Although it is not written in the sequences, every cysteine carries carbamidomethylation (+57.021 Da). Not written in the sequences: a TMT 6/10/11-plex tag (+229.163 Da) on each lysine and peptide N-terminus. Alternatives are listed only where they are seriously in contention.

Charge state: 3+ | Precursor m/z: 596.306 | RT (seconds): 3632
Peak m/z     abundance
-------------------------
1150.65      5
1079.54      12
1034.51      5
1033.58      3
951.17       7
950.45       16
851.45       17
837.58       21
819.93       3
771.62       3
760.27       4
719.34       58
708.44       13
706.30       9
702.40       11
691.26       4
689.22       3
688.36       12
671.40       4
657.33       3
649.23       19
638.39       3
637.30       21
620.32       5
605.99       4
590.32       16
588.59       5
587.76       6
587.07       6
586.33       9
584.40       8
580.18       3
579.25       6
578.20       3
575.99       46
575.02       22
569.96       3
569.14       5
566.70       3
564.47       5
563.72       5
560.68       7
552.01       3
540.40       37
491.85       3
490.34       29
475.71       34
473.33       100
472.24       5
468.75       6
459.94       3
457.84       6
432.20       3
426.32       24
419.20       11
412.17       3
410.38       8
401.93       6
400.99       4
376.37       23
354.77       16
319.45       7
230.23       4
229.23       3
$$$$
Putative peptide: SENQYVEAM(ox)NK (confidence 0.99)
Modified residues: oxidation on M9
Backbone bonds with an ion: 7 of 10
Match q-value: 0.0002
Observed mass: 1785.896 Da
Residues whose order the peaks leave open: S1-Q4
Fragment assignments: 376.37: y1 | 490.34: y2 | 637.30: y3 | 708.44: y4 | 354.77: y4^2+ | 837.58: y5 | 419.20: y5^2+ | 468.75: y6^2+ | 688.36: b4 | 851.45: b5 | 426.32: b5^2+ | 950.45: b6 | 475.71: b6^2+ | 1079.54: b7 | 540.40: b7^2+ | 1150.65: b8 | 575.99: b8^2+ | 649.23: b9^2+ | 706.30: b10^2+ | 473.33: y2-NH3 | 620.32: y3-NH3 | 590.32: precursor-H2O^3+ | 638.39: y3 13C | 689.22: b4 13C

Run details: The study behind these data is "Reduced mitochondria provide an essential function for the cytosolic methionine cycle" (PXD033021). Biological source: Paratrimastix pyriformis. Sample details: material: cells; tmt channels: differential centrifugation subcellular fractions (LOPIT). The peptides come from proteins digested with trypsin. For these measurements the instrument was Orbitrap Fusion and fragmentation was done by CID. The fragment scans are low resolution (about ±0.5 m/z).